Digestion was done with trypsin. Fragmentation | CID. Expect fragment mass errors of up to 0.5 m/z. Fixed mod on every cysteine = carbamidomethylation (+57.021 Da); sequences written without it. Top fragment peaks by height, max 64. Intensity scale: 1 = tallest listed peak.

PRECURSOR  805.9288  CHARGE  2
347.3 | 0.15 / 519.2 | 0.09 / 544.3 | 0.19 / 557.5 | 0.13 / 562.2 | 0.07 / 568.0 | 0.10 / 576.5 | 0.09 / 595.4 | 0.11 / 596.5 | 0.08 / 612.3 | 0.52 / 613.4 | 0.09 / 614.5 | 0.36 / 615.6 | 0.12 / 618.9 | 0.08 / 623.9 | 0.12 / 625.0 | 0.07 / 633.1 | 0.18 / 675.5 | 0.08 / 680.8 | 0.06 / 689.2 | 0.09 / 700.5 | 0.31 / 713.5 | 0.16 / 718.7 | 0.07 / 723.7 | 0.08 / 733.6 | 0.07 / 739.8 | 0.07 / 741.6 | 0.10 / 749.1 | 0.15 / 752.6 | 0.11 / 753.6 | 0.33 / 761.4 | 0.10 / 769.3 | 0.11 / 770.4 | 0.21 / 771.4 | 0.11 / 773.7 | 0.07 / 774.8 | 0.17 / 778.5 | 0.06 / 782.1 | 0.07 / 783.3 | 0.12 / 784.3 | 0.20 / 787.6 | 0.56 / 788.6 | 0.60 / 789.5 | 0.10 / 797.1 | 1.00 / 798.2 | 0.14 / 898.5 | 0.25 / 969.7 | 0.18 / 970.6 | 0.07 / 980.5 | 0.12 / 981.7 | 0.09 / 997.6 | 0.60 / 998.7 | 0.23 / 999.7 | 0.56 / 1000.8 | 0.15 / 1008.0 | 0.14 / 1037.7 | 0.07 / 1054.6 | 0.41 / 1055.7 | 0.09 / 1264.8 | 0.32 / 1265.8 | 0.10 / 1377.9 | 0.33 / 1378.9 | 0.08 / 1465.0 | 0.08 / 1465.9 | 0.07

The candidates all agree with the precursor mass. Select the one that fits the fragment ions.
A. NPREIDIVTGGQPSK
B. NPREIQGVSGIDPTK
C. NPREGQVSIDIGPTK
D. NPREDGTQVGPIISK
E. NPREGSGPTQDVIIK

The peptide is NPREDGTQVGPIISK (D). Ion matches (b and y): 8 for A, 6 for B, 5 for C, 18 for D and 5 for E.

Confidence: 0.99
Fragment matches: 347.3 (y3), 557.5 (y5), 576.5 (b11++), 595.4 (b5-NH3), 612.3 (b5), 613.4 (b5 13C), 614.5 (y6), 615.6 (y6 13C), 633.1 (b12++), 700.5 (y13++), 713.5 (y7), 749.1 (y14++), 770.4 (b7), 771.4 (b7 13C), 797.1 (precursor-H2O++), 898.5 (b8), 980.5 (b9-NH3), 997.6 (b9), 998.7 (b9 13C), 999.7 (y10), 1000.8 (y10 13C), 1037.7 (b10-NH3), 1054.6 (b10), 1055.7 (b10 13C), 1264.8 (b12), 1265.8 (b12 13C), 1377.9 (b13), 1378.9 (b13 13C)